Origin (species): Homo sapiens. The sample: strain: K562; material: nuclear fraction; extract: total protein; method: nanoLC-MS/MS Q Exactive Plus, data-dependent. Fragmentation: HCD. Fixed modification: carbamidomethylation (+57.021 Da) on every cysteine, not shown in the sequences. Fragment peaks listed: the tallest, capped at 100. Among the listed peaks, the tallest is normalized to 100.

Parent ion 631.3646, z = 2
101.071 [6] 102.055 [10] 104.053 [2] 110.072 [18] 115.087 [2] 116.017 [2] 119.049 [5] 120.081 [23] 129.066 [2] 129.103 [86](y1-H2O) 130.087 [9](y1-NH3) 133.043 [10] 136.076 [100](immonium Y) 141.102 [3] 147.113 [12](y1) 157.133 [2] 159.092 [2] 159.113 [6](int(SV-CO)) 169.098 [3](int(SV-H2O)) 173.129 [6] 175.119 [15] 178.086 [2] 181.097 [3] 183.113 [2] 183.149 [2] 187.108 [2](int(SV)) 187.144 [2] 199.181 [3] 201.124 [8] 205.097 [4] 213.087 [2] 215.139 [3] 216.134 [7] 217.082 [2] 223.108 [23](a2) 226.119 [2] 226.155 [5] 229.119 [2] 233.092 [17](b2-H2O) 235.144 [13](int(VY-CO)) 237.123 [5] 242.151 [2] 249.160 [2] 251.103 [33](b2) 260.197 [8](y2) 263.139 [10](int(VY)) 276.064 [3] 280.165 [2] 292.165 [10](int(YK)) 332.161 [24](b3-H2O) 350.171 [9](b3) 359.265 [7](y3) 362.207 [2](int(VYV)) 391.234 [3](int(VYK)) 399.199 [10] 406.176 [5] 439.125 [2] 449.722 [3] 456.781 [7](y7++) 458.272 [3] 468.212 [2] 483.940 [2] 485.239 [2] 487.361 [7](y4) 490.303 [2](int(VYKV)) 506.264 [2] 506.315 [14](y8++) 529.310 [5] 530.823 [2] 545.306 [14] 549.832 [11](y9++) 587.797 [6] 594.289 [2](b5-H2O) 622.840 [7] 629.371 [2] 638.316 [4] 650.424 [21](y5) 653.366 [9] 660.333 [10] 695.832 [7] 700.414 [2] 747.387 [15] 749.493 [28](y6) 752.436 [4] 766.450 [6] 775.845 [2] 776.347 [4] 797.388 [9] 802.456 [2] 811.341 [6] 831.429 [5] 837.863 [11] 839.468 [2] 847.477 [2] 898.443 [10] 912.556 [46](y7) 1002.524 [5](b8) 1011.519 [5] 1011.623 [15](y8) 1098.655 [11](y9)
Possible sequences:
1. YSVYVYKVLK | very strong, 99%
Molecular formula: C63H96N12O15
Calculated monoisotopic mass: 1260.7118 Da
Matched intensity: 61%
Bonds covered: 9 of 9
Measured neutral mass: 1260.715 Da
Residues whose order the peaks leave open: none
Likely co-fragmented peptide: PKFYCDYCDTYLTHDSPSVR, charge 4, m/z 631.78; its peaks: 175.119 is y1, 226.155 is b2, 458.272 is y4, 545.306 is y5, 660.333 is y6, 797.388 is y7, 811.341 is b6, 898.443 is y8, 1011.519 is y9